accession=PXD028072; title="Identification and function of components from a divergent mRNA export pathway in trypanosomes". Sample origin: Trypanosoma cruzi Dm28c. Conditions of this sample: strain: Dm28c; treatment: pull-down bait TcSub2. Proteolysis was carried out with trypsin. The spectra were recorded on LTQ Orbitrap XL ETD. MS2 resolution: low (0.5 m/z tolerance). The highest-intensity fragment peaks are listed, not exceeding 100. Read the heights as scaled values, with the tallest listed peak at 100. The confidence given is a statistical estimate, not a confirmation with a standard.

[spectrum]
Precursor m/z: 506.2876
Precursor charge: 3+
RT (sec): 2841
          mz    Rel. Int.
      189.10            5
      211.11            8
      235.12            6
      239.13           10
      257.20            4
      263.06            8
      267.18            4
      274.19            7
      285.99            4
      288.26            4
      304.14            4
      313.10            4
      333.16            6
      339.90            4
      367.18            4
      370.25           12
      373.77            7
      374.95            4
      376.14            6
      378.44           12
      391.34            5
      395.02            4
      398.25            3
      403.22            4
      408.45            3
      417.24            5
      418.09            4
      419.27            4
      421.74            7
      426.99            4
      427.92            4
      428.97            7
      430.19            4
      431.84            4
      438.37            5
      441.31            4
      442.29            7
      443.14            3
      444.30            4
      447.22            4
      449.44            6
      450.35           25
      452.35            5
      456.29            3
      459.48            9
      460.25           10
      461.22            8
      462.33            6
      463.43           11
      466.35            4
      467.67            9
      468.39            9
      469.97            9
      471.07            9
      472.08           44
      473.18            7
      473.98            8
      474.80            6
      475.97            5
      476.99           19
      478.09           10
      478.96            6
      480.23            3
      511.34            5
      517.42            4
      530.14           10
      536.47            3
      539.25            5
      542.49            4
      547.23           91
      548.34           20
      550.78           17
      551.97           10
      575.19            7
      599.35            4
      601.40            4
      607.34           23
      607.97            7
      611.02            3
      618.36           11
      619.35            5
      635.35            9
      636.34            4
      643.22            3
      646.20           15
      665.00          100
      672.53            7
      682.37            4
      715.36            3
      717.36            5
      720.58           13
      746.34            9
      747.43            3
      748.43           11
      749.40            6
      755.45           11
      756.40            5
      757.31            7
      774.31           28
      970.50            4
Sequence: STDLLLQKAPFQR (secure)
Matched intensity: 36%; Bond coverage: 8 of 12; Protein: Histone H3 (TCDM_14033, V5BEW0)
Marked peaks: 547.23 -> y4, 618.36 -> y5, 746.34 -> y6, 550.78 -> y9²⁺, 607.34 -> y10²⁺, 665.00 -> y11²⁺, 189.10 -> b2, 304.14 -> b3, 417.24 -> b4, 530.14 -> b5, 643.22 -> b6, 450.35 -> b8²⁺ or y3, 548.34 -> y4+i, 619.35 -> y5+i, 747.43 -> y6+i